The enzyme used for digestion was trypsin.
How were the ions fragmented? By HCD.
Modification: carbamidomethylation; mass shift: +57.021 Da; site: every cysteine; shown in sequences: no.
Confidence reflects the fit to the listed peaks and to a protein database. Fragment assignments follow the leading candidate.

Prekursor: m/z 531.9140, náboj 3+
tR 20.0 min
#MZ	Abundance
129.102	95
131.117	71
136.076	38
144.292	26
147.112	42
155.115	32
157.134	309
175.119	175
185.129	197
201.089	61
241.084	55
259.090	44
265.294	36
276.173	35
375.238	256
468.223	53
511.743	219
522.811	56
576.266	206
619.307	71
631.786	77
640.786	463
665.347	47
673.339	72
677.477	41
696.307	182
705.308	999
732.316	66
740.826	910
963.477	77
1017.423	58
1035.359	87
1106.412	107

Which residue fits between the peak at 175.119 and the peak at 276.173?
Spacing 101.054 -> threonine (T), residue mass 101.048.

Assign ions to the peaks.
157.134	a2
175.119	y1
185.129	b2
201.089	int AE
276.173	y2
375.238	y3
468.223	y7^2
511.743	y8^2
576.266	y9^2
619.307	y5
631.786	y10-H2O^2
640.786	y10^2
696.307	y11-H2O^2
705.308	y11^2
732.316	y12-NH3^2
740.826	y12^2

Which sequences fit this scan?
LAEEESCREDVTR (confidence 0.99)

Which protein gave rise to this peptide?
Golgi apparatus protein 1 (Glg1, Q61543), residues 108 to 120.

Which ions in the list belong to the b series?
b2.

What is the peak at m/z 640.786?
Ion: y10^2. m/z: 640.786. Corresponds to the last 10 residues (EESCREDVTR), charge 2+.